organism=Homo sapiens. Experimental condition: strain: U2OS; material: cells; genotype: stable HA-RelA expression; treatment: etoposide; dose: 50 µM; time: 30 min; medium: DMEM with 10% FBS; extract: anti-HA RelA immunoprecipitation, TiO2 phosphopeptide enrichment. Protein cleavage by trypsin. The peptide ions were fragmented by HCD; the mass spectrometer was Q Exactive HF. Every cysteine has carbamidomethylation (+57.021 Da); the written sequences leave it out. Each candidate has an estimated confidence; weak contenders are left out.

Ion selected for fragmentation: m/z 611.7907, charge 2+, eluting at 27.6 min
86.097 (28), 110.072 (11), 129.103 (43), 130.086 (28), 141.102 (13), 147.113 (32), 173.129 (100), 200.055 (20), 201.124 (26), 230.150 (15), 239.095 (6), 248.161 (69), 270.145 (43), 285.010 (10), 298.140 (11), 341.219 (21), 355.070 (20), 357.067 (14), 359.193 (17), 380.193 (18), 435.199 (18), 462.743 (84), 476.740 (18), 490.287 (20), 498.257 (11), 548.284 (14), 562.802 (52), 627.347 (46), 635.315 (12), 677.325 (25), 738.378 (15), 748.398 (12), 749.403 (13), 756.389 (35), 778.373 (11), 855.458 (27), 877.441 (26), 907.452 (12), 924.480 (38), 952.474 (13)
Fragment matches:
ion	m/z
y1 +K	147.113
y2 +T	248.161
y4 +LE	490.287
y5 +H	627.347
y6 +E	756.389
y7 +V	855.458
b2 +SL	201.124
y1-H2O	129.103
y1-NH3	130.086
y2-H2O	230.150
y3-H2O	359.193
y6-H2O	738.378
y8-H3PO4	924.480
y8-H3PO4 2+	462.743
b3-H3PO4	270.145
b5-H3PO4	498.257
b6-H3PO4	635.315
b7-H3PO4	748.398
b8-H3PO4	877.441
a2	173.129
p-H3PO4 2+	562.802
int EHL	380.193
imm L/I	86.097
imm H	110.072
Sequences that fit:
#1 SLS[Phospho]VEHLETK | very high, 99%
Modifications: phosphorylation on S3; Error: +2.1 ppm; Share of listed intensity explained: 77%; Backbone bonds with an ion: 7 of 9; Species: Homo sapiens